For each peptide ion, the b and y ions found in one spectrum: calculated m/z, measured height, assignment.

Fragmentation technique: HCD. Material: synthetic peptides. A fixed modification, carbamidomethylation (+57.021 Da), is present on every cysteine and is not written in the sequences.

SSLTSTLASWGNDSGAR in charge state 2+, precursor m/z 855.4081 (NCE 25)
{175.071, 10} [b2]
{175.119, 40} [y1]
{246.156, 20} [y2]
{288.155, 40} [b3]
{303.178, 40} [y3]
{389.203, 200} [b4]
{390.210, 130} [y4]
{476.235, 30} [b5]
{505.237, 70} [y5]
{577.283, 70} [b6]
{617.794, 20} [y12^2]
{619.279, 100} [y6]
{661.310, 20} [y13^2]
{676.301, 639} [y7]
{690.367, 100} [b7]
{711.834, 60} [y14^2]
{761.404, 110} [b8]
{768.376, 40} [y15^2]
{848.436, 50} [b9]
{862.380, 519} [y8]
{949.412, 939} [y9]
{1020.449, 999} [y10]
{1034.515, 20} [b10]
{1133.533, 300} [y11]
{1234.581, 190} [y12]
{1321.613, 180} [y13]
{1422.661, 60} [y14]

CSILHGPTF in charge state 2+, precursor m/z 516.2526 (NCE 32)
{166.086, 999} [y1]
{248.070, 649} [b2]
{267.134, 300} [y2]
{306.152, 60} [b5^2]
{334.663, 230} [b6^2]
{361.154, 300} [b3]
{364.187, 230} [y3]
{383.189, 50} [b7^2]
{421.208, 330} [y4]
{433.713, 190} [b8^2]
{474.238, 90} [b4]
{558.267, 649} [y5]
{611.297, 220} [b5]
{668.318, 360} [b6]
{671.351, 400} [y6]
{765.371, 40} [b7]
{784.435, 470} [y7]
{866.419, 230} [b8]
{871.467, 450} [y8]

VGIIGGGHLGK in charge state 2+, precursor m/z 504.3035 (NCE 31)
{147.113, 80} [y1]
{157.097, 90} [b2]
{204.134, 60} [y2]
{270.181, 360} [b3]
{317.218, 50} [y3]
{369.716, 140} [y8^2]
{383.265, 20} [b4]
{426.259, 30} [y9^2]
{440.287, 10} [b5]
{454.277, 20} [y4]
{454.769, 70} [y10^2]
{511.299, 30} [y5]
{568.320, 120} [y6]
{625.342, 999} [y7]
{691.389, 20} [b8]
{738.426, 619} [y8]
{804.473, 20} [b9]
{851.510, 50} [y9]
{908.531, 130} [y10]

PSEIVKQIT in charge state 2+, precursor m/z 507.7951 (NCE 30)
{120.066, 669} [y1]
{185.092, 959} [b2]
{233.150, 480} [y2]
{314.135, 989} [b3]
{327.695, 20} [b6^2]
{361.208, 190} [y3]
{391.724, 779} [b7^2]
{427.219, 999} [b4]
{448.266, 769} [b8^2]
{489.303, 689} [y4]
{526.287, 809} [b5]
{588.372, 569} [y5]
{654.382, 539} [b6]
{701.456, 280} [y6]
{782.441, 649} [b7]
{830.498, 380} [y7]
{895.525, 250} [b8]
{917.530, 589} [y8]

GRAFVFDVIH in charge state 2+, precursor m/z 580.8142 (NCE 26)
{156.077, 889} [y1]
{214.130, 20} [b2]
{269.161, 160} [y2]
{368.229, 90} [y3]
{397.203, 30} [b7^2]
{446.737, 60} [b8^2]
{483.256, 10} [y4]
{531.304, 20} [b5]
{630.325, 30} [y5]
{678.372, 20} [b6]
{793.399, 300} [b7]
{876.461, 10} [y7]
{892.468, 370} [b8]
{947.499, 30} [y8]
{1005.552, 999} [b9]

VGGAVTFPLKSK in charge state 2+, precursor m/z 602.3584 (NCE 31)
{147.113, 999} [y1]
{157.097, 365} [b2]
{214.119, 226} [b3]
{234.145, 269} [y2]
{285.156, 666} [b4]
{362.240, 118} [y3]
{384.224, 226} [b5]
{460.284, 97} [y8^2]
{524.313, 344} [y10^2]
{529.306, 64} [b11^2]
{552.824, 516} [y11^2]
{572.377, 494} [y5]
{632.340, 118} [b7]
{719.445, 247} [y6]
{820.493, 902} [y7]
{842.477, 97} [b9]
{919.561, 387} [y8]
{1047.620, 129} [y10]
{1104.641, 226} [y11]

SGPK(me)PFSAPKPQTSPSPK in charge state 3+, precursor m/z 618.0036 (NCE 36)
{147.113, 100} [y1]
{242.114, 40} [b3]
{244.166, 549} [y2]
{331.198, 50} [y3]
{358.192, 10} [b7^2]
{384.224, 60} [b4]
{421.224, 320} [y8^2]
{428.250, 230} [y4]
{481.277, 30} [b5]
{485.272, 30} [y9^2]
{515.282, 110} [y5]
{533.798, 40} [y10^2]
{554.811, 50} [b11^2]
{616.330, 230} [y6]
{618.840, 20} [b12^2]
{628.345, 130} [b6]
{669.364, 50} [b13^2]
{712.880, 60} [b14^2]
{715.377, 210} [b7]
{734.893, 80} [y14^2]
{744.389, 120} [y7]
{761.407, 20} [b15^2]
{786.414, 929} [b8]
{804.923, 90} [b16^2]
{841.441, 999} [y8]
{883.467, 20} [b9]
{969.536, 60} [y9]
{1011.562, 180} [b10]
{1066.589, 80} [y10]

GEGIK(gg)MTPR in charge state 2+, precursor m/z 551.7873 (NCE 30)
{175.119, 130} [y1]
{187.071, 200} [b2]
{244.093, 260} [b3]
{272.172, 370} [y2]
{357.177, 50} [b4]
{373.219, 320} [y3]
{373.703, 270} [y5^2]
{430.245, 240} [y6^2]
{458.755, 430} [y7^2]
{504.260, 669} [y4]
{523.277, 160} [y8^2]
{599.315, 90} [b5]
{730.355, 40} [b6]
{746.398, 999} [y5]
{831.403, 40} [b7]
{859.482, 100} [y6]
{916.503, 450} [y7]

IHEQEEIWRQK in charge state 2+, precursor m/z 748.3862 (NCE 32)
{147.113, 30} [y1]
{251.150, 899} [b2]
{275.171, 30} [y2]
{380.193, 360} [b3]
{431.272, 120} [y3]
{508.251, 50} [b4]
{611.304, 40} [b9^2]
{617.352, 180} [y4]
{623.315, 110} [y9^2]
{637.294, 60} [b5]
{675.333, 70} [b10^2]
{691.844, 999} [y10^2]
{730.436, 90} [y5]
{766.337, 90} [b6]
{859.478, 160} [y6]
{879.421, 70} [b7]
{988.521, 200} [y7]
{1116.580, 410} [y8]
{1221.601, 40} [b9]
{1245.622, 949} [y9]
{1382.681, 20} [y10]

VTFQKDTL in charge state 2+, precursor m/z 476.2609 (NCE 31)
{132.102, 110} [y1]
{201.123, 609} [b2]
{376.203, 120} [y6^2]
{476.271, 999} [y4]
{604.330, 430} [y5]
{751.398, 629} [y6]
{820.420, 110} [b7]
{852.446, 350} [y7]

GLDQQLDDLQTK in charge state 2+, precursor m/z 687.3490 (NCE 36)
{147.113, 200} [y1]
{171.113, 659} [b2]
{248.160, 699} [y2]
{286.140, 430} [b3]
{376.219, 360} [y3]
{414.198, 160} [b4]
{489.303, 529} [y4]
{542.257, 80} [b5]
{604.330, 529} [y5]
{719.357, 999} [y6]
{832.441, 909} [y7]
{960.500, 290} [y8]
{1203.585, 160} [y10]

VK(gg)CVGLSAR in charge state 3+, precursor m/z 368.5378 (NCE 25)
{167.098, 40} [y3^2]
{175.119, 130} [y1]
{223.640, 30} [y4^2]
{246.156, 100} [y2]
{251.626, 50} [b3^2]
{301.160, 20} [b4^2]
{329.671, 10} [b5^2]
{333.188, 999} [y3]
{342.214, 60} [b2]
{381.700, 10} [y7^2]
{446.272, 410} [y4]
{502.244, 250} [b3]
{502.769, 30} [y8^2]
{503.294, 739} [y5]
{601.313, 40} [b4]
{602.362, 50} [y6]
{658.334, 270} [b5]
{762.393, 40} [y7]
{771.418, 10} [b6]

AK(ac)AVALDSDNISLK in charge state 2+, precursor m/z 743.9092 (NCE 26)
{147.113, 70} [y1]
{242.150, 779} [b2]
{260.197, 40} [y2]
{313.187, 999} [b3]
{347.229, 190} [y3]
{412.255, 310} [b4]
{483.293, 150} [b5]
{574.356, 70} [y5]
{596.377, 100} [b6]
{614.314, 40} [b12^2]
{689.383, 40} [y6]
{708.391, 20} [y13^2]
{776.415, 190} [y7]
{891.442, 470} [y8]
{1004.526, 539} [y9]
{1027.505, 20} [b10]
{1075.563, 979} [y10]
{1140.589, 20} [b11]
{1174.631, 569} [y11]
{1245.668, 829} [y12]